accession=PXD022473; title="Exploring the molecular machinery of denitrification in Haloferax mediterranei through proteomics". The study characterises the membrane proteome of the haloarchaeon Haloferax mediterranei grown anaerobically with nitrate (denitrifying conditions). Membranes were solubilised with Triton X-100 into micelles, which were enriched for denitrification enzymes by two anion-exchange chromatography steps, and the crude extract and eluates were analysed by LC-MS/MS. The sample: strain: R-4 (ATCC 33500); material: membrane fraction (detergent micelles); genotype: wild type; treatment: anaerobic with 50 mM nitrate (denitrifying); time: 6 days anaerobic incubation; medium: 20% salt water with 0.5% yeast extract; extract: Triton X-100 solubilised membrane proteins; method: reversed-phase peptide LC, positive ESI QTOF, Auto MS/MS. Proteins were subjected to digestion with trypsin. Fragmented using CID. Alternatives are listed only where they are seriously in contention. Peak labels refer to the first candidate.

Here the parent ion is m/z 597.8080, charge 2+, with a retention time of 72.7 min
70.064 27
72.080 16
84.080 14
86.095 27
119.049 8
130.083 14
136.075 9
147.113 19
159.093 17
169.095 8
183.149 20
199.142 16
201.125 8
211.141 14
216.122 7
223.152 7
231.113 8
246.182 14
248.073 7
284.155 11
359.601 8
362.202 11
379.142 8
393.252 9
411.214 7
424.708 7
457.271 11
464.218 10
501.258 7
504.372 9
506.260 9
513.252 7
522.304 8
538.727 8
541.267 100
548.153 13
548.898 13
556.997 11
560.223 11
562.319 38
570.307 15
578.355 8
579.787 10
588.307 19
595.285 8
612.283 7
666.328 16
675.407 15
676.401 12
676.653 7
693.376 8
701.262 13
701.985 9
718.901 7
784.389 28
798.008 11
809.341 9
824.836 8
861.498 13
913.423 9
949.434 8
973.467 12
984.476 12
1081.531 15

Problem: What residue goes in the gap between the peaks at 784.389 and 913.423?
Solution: Here the gap is 129.034, a match for glutamate (E) with its residue mass of 129.043.

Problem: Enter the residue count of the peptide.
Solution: Residues: 10.

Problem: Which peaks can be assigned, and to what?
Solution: 70.064 is imm P | 72.080 is imm V | 84.080 is imm K-NH3 | 86.095 is imm L/I | 147.113 is y1+ | 183.149 is a2+ | 211.141 is b2+ | 246.182 is y2+ | 393.252 is y3+ | 541.267 is y9++ | 784.389 is y6+ | 913.423 is y7+ | 949.434 is b8+ | 984.476 is y8+ | 1081.531 is y9+

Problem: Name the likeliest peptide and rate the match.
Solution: LPAEFDEFVK
Match confidence: 99%